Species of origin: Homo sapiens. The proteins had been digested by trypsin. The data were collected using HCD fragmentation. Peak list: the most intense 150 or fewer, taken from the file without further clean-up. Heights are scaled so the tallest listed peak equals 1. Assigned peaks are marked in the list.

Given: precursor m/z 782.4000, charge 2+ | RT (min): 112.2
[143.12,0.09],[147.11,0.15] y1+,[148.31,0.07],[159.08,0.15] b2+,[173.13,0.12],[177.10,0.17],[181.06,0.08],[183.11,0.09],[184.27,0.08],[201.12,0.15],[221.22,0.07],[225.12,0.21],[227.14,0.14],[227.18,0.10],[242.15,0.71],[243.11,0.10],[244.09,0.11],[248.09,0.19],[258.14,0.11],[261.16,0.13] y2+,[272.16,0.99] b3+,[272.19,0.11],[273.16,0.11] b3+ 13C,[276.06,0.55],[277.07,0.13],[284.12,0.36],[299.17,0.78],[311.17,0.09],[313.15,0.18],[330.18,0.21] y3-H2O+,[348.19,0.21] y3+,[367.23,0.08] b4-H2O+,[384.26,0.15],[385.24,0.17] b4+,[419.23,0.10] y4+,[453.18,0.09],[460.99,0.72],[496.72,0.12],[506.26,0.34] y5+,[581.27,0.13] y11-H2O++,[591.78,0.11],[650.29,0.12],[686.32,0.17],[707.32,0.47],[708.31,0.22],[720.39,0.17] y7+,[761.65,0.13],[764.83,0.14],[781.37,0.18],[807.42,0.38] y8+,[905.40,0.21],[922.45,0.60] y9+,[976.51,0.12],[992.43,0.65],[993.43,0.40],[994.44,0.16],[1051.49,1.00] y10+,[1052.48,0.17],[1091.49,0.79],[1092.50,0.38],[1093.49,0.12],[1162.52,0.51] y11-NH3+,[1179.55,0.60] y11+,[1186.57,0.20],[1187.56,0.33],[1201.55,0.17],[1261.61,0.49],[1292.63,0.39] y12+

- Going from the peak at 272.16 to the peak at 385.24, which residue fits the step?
  The residue mass of leucine or isoleucine (L/I) is 113.08, which matches the gap of 113.08.

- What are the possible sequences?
  SAILQEN(deam)STLSASNK
Probability correct: 99%

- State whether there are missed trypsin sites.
  Count: 0.